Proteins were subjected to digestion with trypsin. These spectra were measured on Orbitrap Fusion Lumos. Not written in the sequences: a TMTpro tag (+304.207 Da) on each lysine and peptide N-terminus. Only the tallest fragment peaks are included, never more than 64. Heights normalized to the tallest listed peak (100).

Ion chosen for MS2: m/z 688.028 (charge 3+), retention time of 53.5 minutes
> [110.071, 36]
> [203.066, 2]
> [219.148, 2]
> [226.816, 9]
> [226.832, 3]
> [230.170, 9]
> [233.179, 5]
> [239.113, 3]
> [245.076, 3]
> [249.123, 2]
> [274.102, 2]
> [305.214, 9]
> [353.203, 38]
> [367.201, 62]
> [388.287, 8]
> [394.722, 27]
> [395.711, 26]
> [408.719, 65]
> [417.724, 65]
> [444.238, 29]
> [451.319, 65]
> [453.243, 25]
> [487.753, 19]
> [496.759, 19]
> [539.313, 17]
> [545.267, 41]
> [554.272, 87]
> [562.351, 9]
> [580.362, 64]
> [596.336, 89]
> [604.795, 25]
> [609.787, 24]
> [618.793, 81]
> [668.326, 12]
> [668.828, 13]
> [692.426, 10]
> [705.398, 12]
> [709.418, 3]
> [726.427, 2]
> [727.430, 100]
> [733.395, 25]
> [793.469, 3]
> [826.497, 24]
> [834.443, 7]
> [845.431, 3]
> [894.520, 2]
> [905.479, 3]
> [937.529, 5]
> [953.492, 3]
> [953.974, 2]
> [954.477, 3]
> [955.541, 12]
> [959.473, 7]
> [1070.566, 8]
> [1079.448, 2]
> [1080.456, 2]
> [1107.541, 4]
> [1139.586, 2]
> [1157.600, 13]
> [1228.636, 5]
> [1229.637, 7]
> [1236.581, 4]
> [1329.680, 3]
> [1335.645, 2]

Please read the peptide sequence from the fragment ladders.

Precursor m/z 688.028 at 3+ works out to 2061.062 Da neutral mass.

The y ladder begins at 19.018 (water plus a proton) and is read from the C-terminus:
y1 451.319: +432.301 = K(+304.21)
y2 580.362: +129.043 = E
y3 727.430: +147.068 = F
y4 826.497: +99.067 = V
y5 955.541: +129.044 = E
y6 1070.566: +115.025 = D
y7 1157.600: +87.034 = S
y8 1228.636: +71.036 = A
y9 1329.680: +101.044 = T
From the last y ion to the intact peptide (MH+): 732.39 = a gap that this step does not resolve

Start at 1.007 (a proton) and follow the b series from the N-terminus:
b2 539.313: +538.306 = possibly A + Y, or F + S, or H + P, after taking off the terminal +304.21
b3 596.336: +57.023 = G
b4 733.395: +137.059 = H
b5 834.443: +101.048 = T
b6 905.479: +71.036 = A
b8 1107.541: +202.062 = possibly A + M, or C + V, or D + S
b9 1236.581: +129.040 = E
b10 1335.645: +99.064 = V
How far from the last b ion to MH+ minus water? 708.41 = a gap that this step does not resolve

These singly charged ions give only part of the sequence: (538.306 Da)GHTASDEVFEK.

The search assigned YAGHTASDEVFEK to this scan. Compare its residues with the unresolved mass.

[TMTpro]-YA weighs 538.308, for the gap of 538.306.
Its calculated mass is 2061.066 Da, and the precursor gives 2061.062.

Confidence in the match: 0.99
Identified fragments: 110.071 [imm. H], 203.066 [int. SD], 239.113 [int. HT], 245.076 [int. DE], 274.102 [int. ASD], 305.214 [intact tag], 367.201 [b4 2+], 408.719 [b5-H2O 2+], 417.724 [b5 2+], 444.238 [b6-H2O 2+], 451.319 [y1], 453.243 [b6 2+], 487.753 [b7-H2O 2+], 496.759 [b7 2+], 539.313 [b2], 545.267 [b8-H2O 2+], 554.272 [b8 2+], 562.351 [y2-H2O], 580.362 [y2], 596.336 [b3], 609.787 [b9-H2O 2+], 618.793 [b9 2+], 668.326 [b10 2+], 668.828 [b10 2+ iso1], 705.398 [a4], 709.418 [y3-H2O], 727.430 [y3], 733.395 [b4], 826.497 [y4], 834.443 [b5], 905.479 [b6], 937.529 [y5-H2O], 955.541 [y5], 1070.566 [y6], 1107.541 [b8], 1139.586 [y7-H2O], 1157.600 [y7], 1228.636 [y8], 1229.637 [y8 iso1], 1236.581 [b9], 1329.680 [y9], 1335.645 [b10]